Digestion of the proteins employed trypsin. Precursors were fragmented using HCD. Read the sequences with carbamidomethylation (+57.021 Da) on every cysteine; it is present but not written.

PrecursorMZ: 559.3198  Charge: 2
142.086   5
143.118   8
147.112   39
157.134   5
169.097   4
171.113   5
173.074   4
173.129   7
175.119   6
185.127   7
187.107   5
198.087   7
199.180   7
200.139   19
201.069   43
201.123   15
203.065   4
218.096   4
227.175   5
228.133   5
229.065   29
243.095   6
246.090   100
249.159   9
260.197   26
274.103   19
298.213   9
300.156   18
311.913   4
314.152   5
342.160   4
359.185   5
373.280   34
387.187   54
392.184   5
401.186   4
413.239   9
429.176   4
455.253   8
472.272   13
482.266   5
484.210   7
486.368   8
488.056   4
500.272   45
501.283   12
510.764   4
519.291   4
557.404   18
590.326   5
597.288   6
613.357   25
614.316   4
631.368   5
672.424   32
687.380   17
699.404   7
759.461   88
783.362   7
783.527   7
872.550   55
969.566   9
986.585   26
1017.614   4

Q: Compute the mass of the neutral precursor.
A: 1116.625 Da = 2 × (m/z − 1.00728).

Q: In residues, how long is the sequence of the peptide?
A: 10 amino acid residues.

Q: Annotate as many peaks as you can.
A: 147.112 y1, 157.134 int(AI-CO), 173.129 int(LS-CO), 185.127 int(AI), 199.180 int(IL-CO), 200.139 int(NL-CO), 201.123 int(LS), 203.065 int(SD), 218.096 a2, 227.175 int(IL), 228.133 int(NL), 229.065 b2-NH3, 246.090 b2, 260.197 y2, 274.103 int(SDA), 298.213 int(AIL), 300.156 int(DAI), 373.280 y3, 387.187 int(LSDA), 413.239 int(DAIL), 429.176 b4-NH3, 486.368 y4, 557.404 y5, 672.424 y6, 759.461 y7, 872.550 y8, 969.566 y9-NH3, 986.585 y9

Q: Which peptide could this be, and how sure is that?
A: {"MNLSDAILIK": "almost certain, 99%"}